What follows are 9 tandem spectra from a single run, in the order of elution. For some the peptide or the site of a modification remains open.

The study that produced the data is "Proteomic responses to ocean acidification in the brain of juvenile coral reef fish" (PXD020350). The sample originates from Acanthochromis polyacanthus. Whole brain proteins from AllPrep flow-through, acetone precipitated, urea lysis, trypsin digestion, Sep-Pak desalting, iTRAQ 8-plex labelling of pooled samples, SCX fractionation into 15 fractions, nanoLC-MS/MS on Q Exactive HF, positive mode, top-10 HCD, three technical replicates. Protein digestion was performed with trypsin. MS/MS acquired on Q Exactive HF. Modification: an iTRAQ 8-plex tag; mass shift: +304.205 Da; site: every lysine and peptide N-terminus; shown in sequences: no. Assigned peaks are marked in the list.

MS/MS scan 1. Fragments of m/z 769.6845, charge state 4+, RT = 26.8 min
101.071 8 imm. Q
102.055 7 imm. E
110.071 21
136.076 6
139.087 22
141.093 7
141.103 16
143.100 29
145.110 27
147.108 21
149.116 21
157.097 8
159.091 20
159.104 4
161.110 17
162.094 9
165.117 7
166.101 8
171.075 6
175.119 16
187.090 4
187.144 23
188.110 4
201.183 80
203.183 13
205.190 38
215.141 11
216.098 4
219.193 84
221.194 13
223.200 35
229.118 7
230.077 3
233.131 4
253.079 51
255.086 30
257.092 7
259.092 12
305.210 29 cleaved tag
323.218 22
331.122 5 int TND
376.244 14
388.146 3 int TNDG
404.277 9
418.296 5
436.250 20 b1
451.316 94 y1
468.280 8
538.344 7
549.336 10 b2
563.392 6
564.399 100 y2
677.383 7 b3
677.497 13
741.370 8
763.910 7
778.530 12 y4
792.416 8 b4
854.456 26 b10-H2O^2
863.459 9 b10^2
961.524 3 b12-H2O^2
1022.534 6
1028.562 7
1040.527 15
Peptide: MIQDEKGDVTITNDGATILK isolated at M+1
Probability: 85%
Alternative assignments: MIQDEKGDVTITN(+0.98)DGATILK (prob. 5%)
The extra dalton could be deamidation or an isotope peak.
Share of listed intensity explained: 30%; Bonds covered: 8 of 19; Protein: T-complex protein 1 subunit delta (A0A3Q1EC66); Location: 57-76

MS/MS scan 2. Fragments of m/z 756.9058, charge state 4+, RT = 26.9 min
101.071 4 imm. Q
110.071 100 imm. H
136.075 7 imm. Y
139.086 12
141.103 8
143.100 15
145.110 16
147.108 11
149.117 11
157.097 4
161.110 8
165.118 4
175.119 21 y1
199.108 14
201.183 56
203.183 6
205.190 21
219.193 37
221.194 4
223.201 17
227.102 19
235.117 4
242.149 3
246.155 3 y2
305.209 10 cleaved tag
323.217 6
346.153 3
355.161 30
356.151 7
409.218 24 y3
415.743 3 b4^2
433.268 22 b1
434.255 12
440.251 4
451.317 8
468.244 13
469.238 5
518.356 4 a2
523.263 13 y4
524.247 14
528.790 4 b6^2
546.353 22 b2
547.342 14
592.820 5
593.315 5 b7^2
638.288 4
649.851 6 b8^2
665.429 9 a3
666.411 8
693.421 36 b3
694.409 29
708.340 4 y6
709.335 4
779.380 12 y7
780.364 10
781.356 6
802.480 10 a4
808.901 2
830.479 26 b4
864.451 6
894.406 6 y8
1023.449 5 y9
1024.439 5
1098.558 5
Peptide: QLFHPEQ(+0.98)LITGKEDAANNYAR
Probability: 30%
Alternative assignments: QLFHPEQLITGKEDAAN(+0.98)NYAR (prob. 20%); QLFHPEQLITGKEDAANN(+0.98)YAR (prob. 20%); QLFHPEQLITGKEDAANNYAR isolated at M+1 (prob. 15%)

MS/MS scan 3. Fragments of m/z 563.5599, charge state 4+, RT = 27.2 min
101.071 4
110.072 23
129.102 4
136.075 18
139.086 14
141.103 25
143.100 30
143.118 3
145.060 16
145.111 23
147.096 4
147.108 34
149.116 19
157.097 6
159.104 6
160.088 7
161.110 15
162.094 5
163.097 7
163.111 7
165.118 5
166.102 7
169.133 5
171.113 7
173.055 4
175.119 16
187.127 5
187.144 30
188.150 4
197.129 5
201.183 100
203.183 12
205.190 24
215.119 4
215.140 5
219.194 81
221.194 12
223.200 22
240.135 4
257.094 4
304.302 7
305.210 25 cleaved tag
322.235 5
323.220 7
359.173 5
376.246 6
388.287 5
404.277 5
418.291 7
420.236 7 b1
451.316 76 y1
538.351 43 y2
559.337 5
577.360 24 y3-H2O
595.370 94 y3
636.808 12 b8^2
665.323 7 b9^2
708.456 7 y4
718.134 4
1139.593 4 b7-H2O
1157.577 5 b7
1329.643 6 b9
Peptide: DREGFFTN(+0.98)GLTLGSK
Probability: 85%
Share of listed intensity explained: 31%; Bonds covered: 8 of 14; Protein: Profilin (A0A3Q1EZ21); Location: 54-68

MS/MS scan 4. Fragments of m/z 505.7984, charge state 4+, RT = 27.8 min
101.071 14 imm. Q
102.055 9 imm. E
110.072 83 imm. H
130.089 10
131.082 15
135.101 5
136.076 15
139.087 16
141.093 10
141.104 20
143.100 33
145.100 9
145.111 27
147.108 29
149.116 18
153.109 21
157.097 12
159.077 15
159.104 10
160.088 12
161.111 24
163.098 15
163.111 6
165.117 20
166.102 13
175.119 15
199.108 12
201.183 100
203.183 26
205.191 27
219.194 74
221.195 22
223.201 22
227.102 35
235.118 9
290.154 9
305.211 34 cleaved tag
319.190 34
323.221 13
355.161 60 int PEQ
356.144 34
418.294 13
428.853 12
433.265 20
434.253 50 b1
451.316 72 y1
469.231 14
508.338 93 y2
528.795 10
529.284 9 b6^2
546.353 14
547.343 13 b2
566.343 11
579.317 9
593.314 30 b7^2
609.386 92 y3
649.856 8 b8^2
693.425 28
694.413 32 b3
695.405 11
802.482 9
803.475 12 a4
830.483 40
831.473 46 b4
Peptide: Q(+0.98)LFHPEQLITGK
Probability: 70%
Alternative assignments: QLFHPEQ(+0.98)LITGK (prob. 25%)
Positional isomers that this scan does not fully resolve.

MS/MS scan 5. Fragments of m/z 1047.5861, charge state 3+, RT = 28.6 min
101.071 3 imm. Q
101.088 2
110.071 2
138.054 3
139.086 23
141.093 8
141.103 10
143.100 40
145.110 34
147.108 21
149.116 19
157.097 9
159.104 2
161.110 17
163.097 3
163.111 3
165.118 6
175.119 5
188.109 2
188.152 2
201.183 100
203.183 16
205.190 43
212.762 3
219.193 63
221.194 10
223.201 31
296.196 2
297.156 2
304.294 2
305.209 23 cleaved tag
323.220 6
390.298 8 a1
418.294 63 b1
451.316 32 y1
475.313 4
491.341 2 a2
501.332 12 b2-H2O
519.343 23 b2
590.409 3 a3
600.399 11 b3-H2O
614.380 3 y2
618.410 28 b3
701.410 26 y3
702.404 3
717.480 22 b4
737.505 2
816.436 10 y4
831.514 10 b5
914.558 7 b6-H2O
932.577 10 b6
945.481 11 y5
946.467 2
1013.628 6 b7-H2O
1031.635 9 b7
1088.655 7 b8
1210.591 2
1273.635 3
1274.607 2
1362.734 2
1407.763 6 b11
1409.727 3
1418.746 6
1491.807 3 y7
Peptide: LTVVNTVGFGDQINKEDSYK isolated at M+1
Probability: 98%
Share of listed intensity explained: 39%; Bonds covered: 15 of 19

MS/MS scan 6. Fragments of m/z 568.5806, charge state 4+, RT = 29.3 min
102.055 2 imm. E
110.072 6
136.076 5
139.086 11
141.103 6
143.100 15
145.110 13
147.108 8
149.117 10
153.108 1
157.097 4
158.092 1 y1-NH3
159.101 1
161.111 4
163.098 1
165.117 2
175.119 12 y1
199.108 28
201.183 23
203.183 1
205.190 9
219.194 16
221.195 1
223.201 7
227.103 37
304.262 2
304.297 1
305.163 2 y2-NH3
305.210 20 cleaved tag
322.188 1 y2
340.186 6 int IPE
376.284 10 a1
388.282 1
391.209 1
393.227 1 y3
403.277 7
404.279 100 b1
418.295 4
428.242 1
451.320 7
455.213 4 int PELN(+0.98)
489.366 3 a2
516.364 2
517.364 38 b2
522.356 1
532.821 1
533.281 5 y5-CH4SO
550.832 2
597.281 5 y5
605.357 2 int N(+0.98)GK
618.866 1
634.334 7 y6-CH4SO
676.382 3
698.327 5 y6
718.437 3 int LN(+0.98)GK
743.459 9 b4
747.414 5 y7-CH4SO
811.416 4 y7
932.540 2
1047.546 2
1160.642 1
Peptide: VIPELN(+0.98)GKLTGM(+15.99)AFR
Probability: 85%
Share of listed intensity explained: 50%; Bonds covered: 9 of 14

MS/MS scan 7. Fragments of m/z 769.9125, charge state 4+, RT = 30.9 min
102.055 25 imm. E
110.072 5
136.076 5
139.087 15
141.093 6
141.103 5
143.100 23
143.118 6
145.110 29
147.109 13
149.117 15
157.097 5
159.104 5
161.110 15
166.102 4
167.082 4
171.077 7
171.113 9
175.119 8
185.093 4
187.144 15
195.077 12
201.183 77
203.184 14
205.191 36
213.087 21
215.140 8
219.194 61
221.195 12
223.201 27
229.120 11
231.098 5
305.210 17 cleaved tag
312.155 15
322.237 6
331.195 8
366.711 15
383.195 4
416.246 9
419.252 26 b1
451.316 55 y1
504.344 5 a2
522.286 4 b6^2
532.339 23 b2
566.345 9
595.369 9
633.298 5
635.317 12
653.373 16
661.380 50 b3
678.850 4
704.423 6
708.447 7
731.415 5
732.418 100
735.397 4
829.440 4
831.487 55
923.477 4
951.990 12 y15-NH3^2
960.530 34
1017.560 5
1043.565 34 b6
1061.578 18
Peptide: NLEPERIIGATDSSGELM(+15.99)FLMK isolated at M+1
Probability: 30%
Alternative assignments: NLEPERIIGATDSSGELMFLM(+15.99)K isolated at M+1 (prob. 25%)
Positional isomers that this scan does not fully resolve.

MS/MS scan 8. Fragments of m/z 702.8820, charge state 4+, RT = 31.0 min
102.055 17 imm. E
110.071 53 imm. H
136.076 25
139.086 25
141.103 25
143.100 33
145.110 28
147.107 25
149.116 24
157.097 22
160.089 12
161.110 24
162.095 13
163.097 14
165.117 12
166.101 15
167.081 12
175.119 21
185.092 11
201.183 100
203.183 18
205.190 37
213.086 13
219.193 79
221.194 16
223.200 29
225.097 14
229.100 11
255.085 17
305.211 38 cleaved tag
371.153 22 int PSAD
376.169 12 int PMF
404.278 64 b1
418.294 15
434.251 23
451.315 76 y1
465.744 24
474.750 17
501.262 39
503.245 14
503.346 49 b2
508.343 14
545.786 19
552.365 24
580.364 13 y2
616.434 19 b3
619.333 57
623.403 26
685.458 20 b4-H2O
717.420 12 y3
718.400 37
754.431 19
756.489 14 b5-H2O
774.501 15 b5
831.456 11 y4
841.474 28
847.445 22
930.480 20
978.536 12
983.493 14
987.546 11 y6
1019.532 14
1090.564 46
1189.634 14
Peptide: VVISAPSADAPMFVMGVNHEK isolated at M+1
Probability: 90%
Share of listed intensity explained: 28%; Bonds covered: 9 of 20

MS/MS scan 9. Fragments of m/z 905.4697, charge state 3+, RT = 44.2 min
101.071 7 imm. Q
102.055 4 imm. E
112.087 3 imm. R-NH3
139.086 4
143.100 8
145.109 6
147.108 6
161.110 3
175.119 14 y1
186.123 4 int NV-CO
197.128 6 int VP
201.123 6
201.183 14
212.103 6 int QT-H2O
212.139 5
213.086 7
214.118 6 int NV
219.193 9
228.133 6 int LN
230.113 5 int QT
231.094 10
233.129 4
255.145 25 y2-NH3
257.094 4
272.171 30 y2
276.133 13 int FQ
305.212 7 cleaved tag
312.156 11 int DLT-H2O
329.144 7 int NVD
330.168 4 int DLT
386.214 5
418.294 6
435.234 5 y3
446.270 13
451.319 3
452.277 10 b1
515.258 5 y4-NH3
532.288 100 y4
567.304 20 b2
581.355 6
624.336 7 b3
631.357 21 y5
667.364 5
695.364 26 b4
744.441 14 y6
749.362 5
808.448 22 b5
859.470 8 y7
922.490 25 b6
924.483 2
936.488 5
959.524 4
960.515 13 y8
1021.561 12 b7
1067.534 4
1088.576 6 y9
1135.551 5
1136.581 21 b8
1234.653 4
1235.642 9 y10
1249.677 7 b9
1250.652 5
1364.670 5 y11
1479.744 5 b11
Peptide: FDGALNVDLTEFQTN(+0.98)LVPYPR
Probability: 98%
Share of listed intensity explained: 76%; Bonds covered: 20 of 20